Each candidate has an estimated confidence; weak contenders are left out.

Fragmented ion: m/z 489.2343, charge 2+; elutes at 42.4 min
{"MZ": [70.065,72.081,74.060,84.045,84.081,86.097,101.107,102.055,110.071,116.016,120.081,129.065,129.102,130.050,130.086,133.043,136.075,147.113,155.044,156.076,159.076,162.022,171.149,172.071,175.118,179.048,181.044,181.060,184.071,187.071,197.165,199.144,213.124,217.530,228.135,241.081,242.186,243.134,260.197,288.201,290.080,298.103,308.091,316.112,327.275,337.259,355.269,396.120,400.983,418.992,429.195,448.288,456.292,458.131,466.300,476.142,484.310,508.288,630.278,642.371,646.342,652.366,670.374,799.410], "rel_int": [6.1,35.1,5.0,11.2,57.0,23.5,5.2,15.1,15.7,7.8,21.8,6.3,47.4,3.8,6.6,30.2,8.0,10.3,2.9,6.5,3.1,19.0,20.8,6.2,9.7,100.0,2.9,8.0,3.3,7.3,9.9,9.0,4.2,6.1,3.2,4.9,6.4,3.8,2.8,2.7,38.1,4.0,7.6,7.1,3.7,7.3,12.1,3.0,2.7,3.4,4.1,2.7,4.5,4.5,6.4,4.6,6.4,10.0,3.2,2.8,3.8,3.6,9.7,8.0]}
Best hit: KLLEGEEC[Carbamidomethyl]
How sure: firm
Other contenders: -
Modified residues: carbamidomethylation on C8 | Formula: C40H68N10O16S | Calculated monoisotopic mass: 976.4535 Da | Observed mass: 976.454 Da | Cleavage: one end was not made by the enzyme
What each peak is:
| m/z | ion |
|---|---|
| 179.048 | y1 |
| 308.091 | y2 |
| 242.186 | b2 |
| 355.269 | b3 |
| 484.310 | b4 |
| 670.374 | b6 |
| 799.410 | b7 |
| 290.080 | y2-H2O |
| 476.142 | y4-H2O |
| 337.259 | b3-H2O |
| 466.300 | b4-H2O |
| 652.366 | b6-H2O |
| 101.107 | a1 |
| 327.275 | a3 |
| 298.103 | int(EGE-H2O) |
| 316.112 | int(EGE) |
| 429.195 | int(LEGE) |
| 84.045 | imm(E-H2O) |
| 84.081 | imm(K-NH3) |
| 86.097 | imm(L/I) |
| 102.055 | imm(E) |
| 133.043 | imm(C(cam)) |

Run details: Organism of origin: Homo sapiens. Human fingertip amputations were treated with a silicone finger cap with a reservoir from which wound fluid was collected at regular intervals during regeneration. Wound fluid proteomes were profiled by gel-based LC-MS/MS to characterize four clinically defined regeneration phases (coagulation, hypergranulation, proliferation, epithelialization). Each wound fluid sample was separated on a gel and cut into several regions that were measured separately. Wound fluid proteins separated by gel; gel regions excised, reduced, alkylated, in-gel trypsin digested; retention time peptide standards spiked; nano-LC with trap column, 90 min gradient; Q Exactive HF data-dependent acquisition, label-free. Enzyme used for proteolysis: trypsin. Acquired on Q Exactive HF.